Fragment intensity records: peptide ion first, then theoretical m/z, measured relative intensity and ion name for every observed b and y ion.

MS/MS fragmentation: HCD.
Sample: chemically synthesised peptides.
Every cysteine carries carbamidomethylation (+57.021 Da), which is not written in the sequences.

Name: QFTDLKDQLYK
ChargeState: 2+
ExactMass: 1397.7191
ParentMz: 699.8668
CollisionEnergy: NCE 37
mz: [147.113, 276.134, 310.176, 367.198, 377.182, 397.724, 423.260, 454.266, 492.209, 511.779, 551.319, 562.303, 605.293, 635.838, 666.346, 794.441, 848.415, 907.525, 976.473, 1022.552, 1123.599, 1270.668]
intensity: [82, 21, 100, 3, 7, 5, 19, 15, 3, 4, 27, 7, 4, 3, 49, 40, 18, 26, 3, 15, 26, 3]
ion: ["y1", "b2", "y2", "b6++", "b3", "y6++", "y3", "y7++", "b4", "y8++", "y4", "y9++", "b5", "y10++", "y5", "y6", "b7", "y7", "b8", "y8", "y9", "y10"]

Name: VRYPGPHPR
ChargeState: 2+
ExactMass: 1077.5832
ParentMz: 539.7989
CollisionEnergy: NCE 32
mz: [175.119, 256.177, 272.172, 330.682, 404.217, 412.214, 419.240, 490.265, 660.358, 807.426, 823.421, 904.479]
intensity: [35, 36, 38, 11, 11, 24, 22, 17, 100, 63, 81, 13]
ion: ["y1", "b2", "y2", "y6++", "b7++", "y7++", "b3", "y8++", "y6", "b7", "y7", "b8"]

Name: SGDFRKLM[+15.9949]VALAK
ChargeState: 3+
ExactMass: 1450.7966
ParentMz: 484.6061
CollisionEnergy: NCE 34
mz: [145.061, 147.113, 218.150, 260.088, 331.234, 346.180, 381.233, 402.271, 402.722, 407.156, 476.239, 501.340, 523.331, 525.774, 561.292, 563.257, 617.834, 648.375, 653.353, 654.379, 682.890, 691.352, 761.459, 804.436, 889.554, 951.472, 1050.540, 1121.577]
intensity: [38, 100, 50, 27, 17, 2, 1, 24, 19, 2, 18, 19, 4, 15, 47, 6, 18, 9, 8, 18, 19, 15, 2, 7, 1, 5, 2, 3]
ion: ["b2", "y1", "y2", "b3", "y3", "b6++", "y7++", "y4", "b7++", "b4", "b8++", "y5", "y9++", "b9++", "b10++", "b5", "b11++", "y6", "b12++", "y11++", "y12++", "b6", "y7", "b7", "y8", "b8", "b9", "b10"]

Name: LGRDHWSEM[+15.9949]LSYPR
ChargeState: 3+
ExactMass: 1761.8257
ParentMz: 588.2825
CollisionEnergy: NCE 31
mz: [175.119, 261.637, 272.172, 290.154, 327.214, 383.193, 391.697, 426.709, 435.235, 442.241, 456.218, 491.230, 522.267, 564.748, 579.300, 592.774, 621.290, 635.351, 661.303, 664.806, 765.379, 782.387, 825.378, 852.411, 911.429, 981.454, 998.461, 1184.541]
intensity: [8, 1, 26, 16, 3, 48, 5, 49, 24, 15, 1, 50, 86, 62, 100, 3, 11, 59, 2, 5, 17, 23, 5, 8, 21, 12, 33, 3]
ion: ["y1", "y4++", "y2", "b5++", "b3", "b6++", "y6++", "b7++", "y3", "b4", "y7++", "b8++", "y4", "b9++", "b5", "y9++", "b10++", "y5", "y10++", "b11++", "b6", "y6", "y13++", "b7", "y7", "b8", "y8", "y9"]

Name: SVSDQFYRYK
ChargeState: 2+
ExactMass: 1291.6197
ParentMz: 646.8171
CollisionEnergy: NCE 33
mz: [147.113, 187.108, 274.140, 310.176, 389.167, 452.737, 466.277, 510.251, 553.767, 603.301, 629.341, 776.409, 904.468, 983.458, 1019.495, 1106.526]
intensity: [17, 44, 6, 10, 4, 7, 15, 4, 22, 6, 38, 51, 46, 4, 28, 100]
ion: ["y1", "b2", "b3", "y2", "b4", "y6++", "y3", "y7++", "y8++", "y9++", "y4", "y5", "y6", "b8", "y7", "y8"]

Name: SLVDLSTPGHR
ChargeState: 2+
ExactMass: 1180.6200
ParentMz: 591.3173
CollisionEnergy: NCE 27
mz: [175.119, 201.123, 300.192, 312.178, 369.199, 384.212, 415.219, 441.725, 466.252, 491.259, 528.303, 547.801, 567.300, 615.335, 654.332, 716.383, 767.416, 882.443, 981.511, 1007.516]
intensity: [7, 72, 19, 2, 2, 7, 34, 12, 63, 58, 15, 3, 34, 5, 100, 2, 34, 89, 43, 3]
ion: ["y1", "b2", "b3", "y2", "y3", "y7++", "b4", "y8++", "y4", "y9++", "b5", "y10++", "y5", "b6", "y6", "b7", "y7", "y8", "y9", "b10"]

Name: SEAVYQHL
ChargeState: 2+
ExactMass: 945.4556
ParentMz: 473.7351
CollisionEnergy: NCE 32
mz: [217.082, 269.161, 280.645, 288.119, 397.219, 560.283, 659.351, 730.388]
intensity: [98, 100, 3, 44, 12, 44, 20, 44]
ion: ["b2", "y2", "y4++", "b3", "y3", "y4", "y5", "y6"]

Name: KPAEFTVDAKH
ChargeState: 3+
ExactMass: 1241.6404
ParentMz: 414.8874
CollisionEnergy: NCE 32
mz: [156.077, 178.108, 226.155, 235.622, 284.172, 285.156, 297.192, 335.680, 337.679, 355.209, 409.214, 426.235, 470.236, 557.780, 569.304, 573.303, 670.352, 674.351, 817.420, 946.463, 1017.500]
intensity: [100, 12, 9, 8, 15, 9, 5, 3, 2, 23, 11, 27, 61, 5, 26, 38, 9, 29, 5, 3, 2]
ion: ["y1", "y3++", "b2", "y4++", "y2", "y5++", "b3", "y6++", "b6++", "y3", "y7++", "b4", "y4", "y10++", "y5", "b5", "y6", "b6", "y7", "y8", "y9"]

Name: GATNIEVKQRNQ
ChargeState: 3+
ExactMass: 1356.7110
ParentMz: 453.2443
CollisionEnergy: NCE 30
mz: [129.066, 230.114, 273.143, 337.191, 386.725, 417.220, 451.246, 457.241, 507.788, 545.279, 564.810, 606.328, 615.333, 673.374, 772.442, 901.485, 1014.569]
intensity: [34, 11, 2, 31, 61, 37, 49, 2, 82, 73, 57, 11, 100, 46, 32, 30, 6]
ion: ["b2", "b3", "y4++", "y5++", "y6++", "y3", "y7++", "b5", "y8++", "y4", "y9++", "b11++", "y10++", "y5", "y6", "y7", "y8"]

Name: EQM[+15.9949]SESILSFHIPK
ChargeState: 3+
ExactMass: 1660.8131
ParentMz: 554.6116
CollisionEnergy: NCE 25
mz: [147.113, 244.166, 247.658, 258.108, 357.250, 364.708, 421.250, 477.792, 494.309, 521.308, 585.830, 629.346, 641.377, 702.863, 708.250, 709.835, 728.409, 821.335, 841.493, 954.577, 1041.609]
intensity: [1, 26, 1, 7, 7, 13, 24, 4, 4, 37, 21, 100, 8, 94, 8, 3, 40, 6, 22, 1, 4]
ion: ["y1", "y2", "y4++", "b2", "y3", "y6++", "y7++", "y8++", "y4", "y9++", "y10++", "y11++", "y5", "y12++", "b6", "b12++", "y6", "b7", "y7", "y8", "y9"]

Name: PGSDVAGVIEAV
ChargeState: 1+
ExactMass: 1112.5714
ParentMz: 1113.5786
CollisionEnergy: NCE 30
mz: [155.081, 242.114, 357.140, 456.209, 527.246, 584.267, 683.336, 796.420, 925.463, 996.500]
intensity: [3, 12, 81, 47, 43, 46, 100, 42, 23, 15]
ion: ["b2", "b3", "b4", "b5", "b6", "b7", "b8", "b9", "b10", "b11"]

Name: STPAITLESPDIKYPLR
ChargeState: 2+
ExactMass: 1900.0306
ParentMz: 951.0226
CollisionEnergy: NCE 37
mz: [175.119, 189.087, 286.140, 357.177, 385.256, 470.261, 501.293, 544.809, 548.319, 571.309, 609.330, 665.872, 676.414, 716.396, 772.938, 789.498, 856.983, 904.525, 1001.578, 1088.610, 1217.652, 1330.737, 1431.784, 1544.868, 1615.905, 1712.958]
intensity: [26, 11, 11, 47, 48, 6, 5, 6, 27, 2, 3, 2, 23, 3, 2, 100, 2, 10, 75, 93, 73, 48, 96, 19, 7, 5]
ion: ["y1", "b2", "b3", "b4", "y3", "b5", "y8++", "y9++", "y4", "b6", "y10++", "y11++", "y5", "y12++", "y13++", "y6", "y15++", "y7", "y8", "y9", "y10", "y11", "y12", "y13", "y14", "y15"]